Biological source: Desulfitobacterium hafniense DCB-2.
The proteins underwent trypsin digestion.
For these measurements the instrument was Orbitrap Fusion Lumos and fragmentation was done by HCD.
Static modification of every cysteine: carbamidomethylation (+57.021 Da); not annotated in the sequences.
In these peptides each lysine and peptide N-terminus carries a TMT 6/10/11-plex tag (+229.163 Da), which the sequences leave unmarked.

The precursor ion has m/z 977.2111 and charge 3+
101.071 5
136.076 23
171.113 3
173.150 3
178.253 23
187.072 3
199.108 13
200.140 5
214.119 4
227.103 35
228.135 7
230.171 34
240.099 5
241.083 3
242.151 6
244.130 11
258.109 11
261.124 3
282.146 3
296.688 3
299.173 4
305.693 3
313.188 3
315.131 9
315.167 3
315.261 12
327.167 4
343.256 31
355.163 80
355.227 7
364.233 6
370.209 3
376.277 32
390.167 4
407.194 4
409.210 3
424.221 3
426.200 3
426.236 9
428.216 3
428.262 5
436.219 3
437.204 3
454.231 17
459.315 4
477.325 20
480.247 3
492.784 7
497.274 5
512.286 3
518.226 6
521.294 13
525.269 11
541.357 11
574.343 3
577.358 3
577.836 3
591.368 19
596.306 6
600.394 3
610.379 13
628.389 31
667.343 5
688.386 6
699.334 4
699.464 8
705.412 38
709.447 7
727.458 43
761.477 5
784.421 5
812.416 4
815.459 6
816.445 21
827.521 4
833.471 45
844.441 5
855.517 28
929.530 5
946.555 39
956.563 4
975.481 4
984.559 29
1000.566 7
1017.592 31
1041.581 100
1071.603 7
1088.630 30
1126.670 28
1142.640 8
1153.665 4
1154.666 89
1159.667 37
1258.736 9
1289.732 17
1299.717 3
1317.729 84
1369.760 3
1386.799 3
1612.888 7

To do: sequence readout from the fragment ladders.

The precursor's neutral mass is 2928.611 Da, given m/z 977.2111 and charge 3+.

y-ion ladder, read starting at the C-terminus, from H2O plus a proton (19.018):
y1 376.277: +357.259 = K(+229.16)
y2 477.325: +101.048 = T
y3 591.368: +114.043 = N
y4 705.412: +114.044 = N
y5 833.471: +128.059 = Q
y6 946.555: +113.084 = L/I
y7 1017.592: +71.037 = A
y8 1088.630: +71.038 = A
y9 1159.667: +71.037 = A
y10 1258.736: +99.069 = V
y11 1386.799: +128.063 = Q
y13 1612.888: +226.089 = a mass that would fit E + P
Subtracting the last y ion from MH+: 1316.73 = an unread stretch

In the b series, reading runs from the N-terminus and begins at a proton (1.007):
b1 343.256: +342.249 = L/I with the terminal +229.16
b3 541.357: +198.101 = a mass that would fit P + T
b4 628.389: +87.032 = S
b5 727.458: +99.069 = V
b6 855.517: +128.059 = Q
b7 984.559: +129.042 = E
b8 1041.581: +57.022 = G
b9 1154.666: +113.085 = L/I
b10 1317.729: +163.063 = Y

Sequence with mass gaps: L[198.101 Da]SVQEGLY[226.089 Da]QVAAALQNNTK. Mass does not tell L from I, so L stands for either.

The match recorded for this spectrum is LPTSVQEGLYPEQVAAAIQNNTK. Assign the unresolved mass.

- PT: calculated 198.100, observed 198.101
- PE: calculated 226.095, observed 226.089
The peptide's calculated mass is 2928.596 Da.

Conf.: high
Peak annotations:
b8	1041.581
b9	1154.666
b10	1317.729
int. PEQ	355.163
y5	833.471
b5	727.458
y6	946.555
y4	705.412
y9	1159.667
int. PE	227.103
intact tag	230.171
y1	376.277
b1	343.256
b4	628.389
y7	1017.592
y8	1088.630
b7	984.559
b6	855.517
a9	1126.670
Imm-Y	136.076
y5-NH3	816.445
y2	477.325
y3	591.368
a10	1289.732
int. PEQV	454.231
int. PT	199.108
b4-H2O	610.379
a1	315.261
int. PEQVA	525.269
int. QE	258.109
b3	541.357
y10	1258.736
int. QEG	315.131
y9-NH3	1142.640
a5	699.464
y13	1612.888
y7-NH3	1000.566
b5-H2O	709.447
int. VQ	228.135
y8-NH3	1071.603
y4-NH3	688.386
y5-H2O	815.459
int. PEQVAA	596.306
int. YPEQ	518.226
int. IQ	242.151
Imm-Q	101.071
int. QE-H2O	240.099
y6-NH3	929.530
int. VQ-CO	200.140
a6	827.521
a7	956.563
int. AAA	214.119
y2-H2O	459.315
int. QVA	299.173
int. YPE	390.167
y3-NH3	574.343
y11	1386.799
int. EG	187.072
y11-NH3	1369.760
int. AIQ	313.188
b10-H2O	1299.717
a4	600.394
int. GL	171.113
int. QEGL	428.216
int. QVAA	370.209
int. SVQ	315.167
int. YP	261.124